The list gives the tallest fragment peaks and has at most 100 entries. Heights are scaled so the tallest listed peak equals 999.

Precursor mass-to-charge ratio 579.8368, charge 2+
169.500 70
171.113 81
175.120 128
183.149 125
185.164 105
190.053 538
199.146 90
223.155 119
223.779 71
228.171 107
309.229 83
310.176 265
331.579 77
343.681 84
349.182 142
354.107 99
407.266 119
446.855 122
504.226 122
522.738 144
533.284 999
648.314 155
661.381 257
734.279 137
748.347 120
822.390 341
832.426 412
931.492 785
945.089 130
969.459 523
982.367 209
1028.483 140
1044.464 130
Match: KVVALDPNFR
Chance of being right: 0.99
PTMs: none
Theoretical neutral mass: 1157.6557 Da
Precursor error: +2.9 ppm
Share of listed intensity explained: 38%
Bonds covered: 5 of 9
Observed mass: 1157.659 Da
Order not shown by the fragments: K1-V2, A4-L5, P7-F9
Ions assigned: 175.12 y1, 228.17 b2, 309.23 b3-H2O, 533.28 y4, 648.31 y5, 832.43 y7, 931.49 y8

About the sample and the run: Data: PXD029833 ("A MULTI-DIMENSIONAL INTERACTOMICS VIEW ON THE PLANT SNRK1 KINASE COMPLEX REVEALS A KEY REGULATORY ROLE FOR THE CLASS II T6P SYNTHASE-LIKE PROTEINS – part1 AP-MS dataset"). In terms of species, the sample is from Arabidopsis thaliana. The sample was digested using trypsin.